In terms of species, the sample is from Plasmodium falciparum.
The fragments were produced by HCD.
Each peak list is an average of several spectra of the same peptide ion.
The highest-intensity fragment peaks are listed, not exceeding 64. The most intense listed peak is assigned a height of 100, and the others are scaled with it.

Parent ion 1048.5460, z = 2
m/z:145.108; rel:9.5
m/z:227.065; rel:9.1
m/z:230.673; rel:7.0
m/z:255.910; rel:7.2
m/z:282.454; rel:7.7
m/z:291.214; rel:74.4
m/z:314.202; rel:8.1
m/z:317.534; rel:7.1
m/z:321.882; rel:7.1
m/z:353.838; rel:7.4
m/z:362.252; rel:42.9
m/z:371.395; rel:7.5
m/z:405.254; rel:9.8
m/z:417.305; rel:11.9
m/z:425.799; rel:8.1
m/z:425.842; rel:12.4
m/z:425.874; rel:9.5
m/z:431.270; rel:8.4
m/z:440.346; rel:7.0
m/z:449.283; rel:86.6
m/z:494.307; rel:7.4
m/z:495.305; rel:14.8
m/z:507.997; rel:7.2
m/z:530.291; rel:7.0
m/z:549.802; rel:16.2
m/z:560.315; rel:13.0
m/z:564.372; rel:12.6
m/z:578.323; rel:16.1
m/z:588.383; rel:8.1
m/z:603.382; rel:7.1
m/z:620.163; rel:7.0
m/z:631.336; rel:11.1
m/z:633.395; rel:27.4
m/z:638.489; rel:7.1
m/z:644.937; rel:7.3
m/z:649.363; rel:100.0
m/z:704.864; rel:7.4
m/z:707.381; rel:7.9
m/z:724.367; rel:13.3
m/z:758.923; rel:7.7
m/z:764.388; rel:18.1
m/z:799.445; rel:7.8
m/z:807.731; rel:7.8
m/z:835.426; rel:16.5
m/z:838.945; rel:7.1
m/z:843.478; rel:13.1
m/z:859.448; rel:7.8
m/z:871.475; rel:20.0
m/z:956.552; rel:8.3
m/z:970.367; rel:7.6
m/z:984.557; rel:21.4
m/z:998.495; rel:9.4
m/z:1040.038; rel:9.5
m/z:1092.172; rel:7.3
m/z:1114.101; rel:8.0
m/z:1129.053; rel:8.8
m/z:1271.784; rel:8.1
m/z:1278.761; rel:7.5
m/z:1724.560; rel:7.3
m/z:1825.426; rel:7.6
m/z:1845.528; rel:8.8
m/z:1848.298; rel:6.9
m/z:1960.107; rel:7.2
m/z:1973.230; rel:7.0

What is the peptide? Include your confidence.
(itraq4)-K(itraq4)FC(cam)FINYADAESAK(itraq4)
Probability correct: 99%

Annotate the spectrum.
145.108  cleaved tag
291.214  y1
362.252  y2
417.305  b1
431.270  y3-H2O
449.283  y3
560.315  y4-H2O
564.372  b2
578.323  y4
631.336  b7(2+)
649.363  y5
707.381  b3-NH3
724.367  b9(2+)
764.388  y6
835.426  y7
843.478  a4
871.475  b4
956.552  a5
984.557  b5
998.495  y8
1040.038  prec-NH3(2+)

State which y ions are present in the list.
y1, y2, y3, y4, y5, y6, y7 and y8.

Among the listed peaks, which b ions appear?
b1, b2, b4, b5, b7 and b9.